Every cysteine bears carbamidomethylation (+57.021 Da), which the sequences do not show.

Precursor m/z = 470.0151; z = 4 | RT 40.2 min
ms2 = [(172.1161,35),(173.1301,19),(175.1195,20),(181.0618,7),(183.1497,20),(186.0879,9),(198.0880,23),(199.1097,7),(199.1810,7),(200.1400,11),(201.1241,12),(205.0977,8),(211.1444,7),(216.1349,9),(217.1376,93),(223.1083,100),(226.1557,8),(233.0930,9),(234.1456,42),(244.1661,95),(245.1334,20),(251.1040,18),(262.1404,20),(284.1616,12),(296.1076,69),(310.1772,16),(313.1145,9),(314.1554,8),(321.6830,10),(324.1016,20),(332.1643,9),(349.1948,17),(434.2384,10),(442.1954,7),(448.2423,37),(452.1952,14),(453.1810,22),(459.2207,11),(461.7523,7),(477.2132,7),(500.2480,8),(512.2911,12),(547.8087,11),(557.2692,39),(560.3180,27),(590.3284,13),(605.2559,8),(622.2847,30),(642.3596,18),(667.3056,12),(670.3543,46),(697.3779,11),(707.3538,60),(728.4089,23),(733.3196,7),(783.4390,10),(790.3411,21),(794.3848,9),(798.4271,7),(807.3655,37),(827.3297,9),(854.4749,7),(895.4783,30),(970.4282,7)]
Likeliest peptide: LRDN(deam)GLLAKPTHGQTVR (highly likely, 95%)
Chemical formula: C80H137N27O25
Calculated mass: 1876.0279 Da
Precursor error: +1.8 ppm
From protein: Ornithine aminotransferase (101738901, A0A8R2ASW3)
Taxon: Bombyx mori
Precursor neutral mass: 1876.031 Da
Order not shown by the fragments: L1-N4, G13-V16
Ions assigned:
- b6, 670.35
- b5, 557.27
- y8²⁺, 448.24
- y8, 895.48
- y5, 560.32
- y1, 175.12
- a6, 642.36
- y6²⁺, 349.19
- y9²⁺, 512.29
- y6, 697.38
- y10²⁺, 547.81
- b7, 783.44
- b4, 500.25
- y7, 798.43
- b8, 854.47

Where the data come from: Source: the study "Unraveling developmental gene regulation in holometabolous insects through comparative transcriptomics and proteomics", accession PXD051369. The sample was prepared from Bombyx mori. Recorded for this sample: material: whole animal; time: pupa, day 3 post-pupation; stage: pupa. Enzyme used for proteolysis: trypsin. Data were collected with HCD fragmentation on Orbitrap Exploris 480.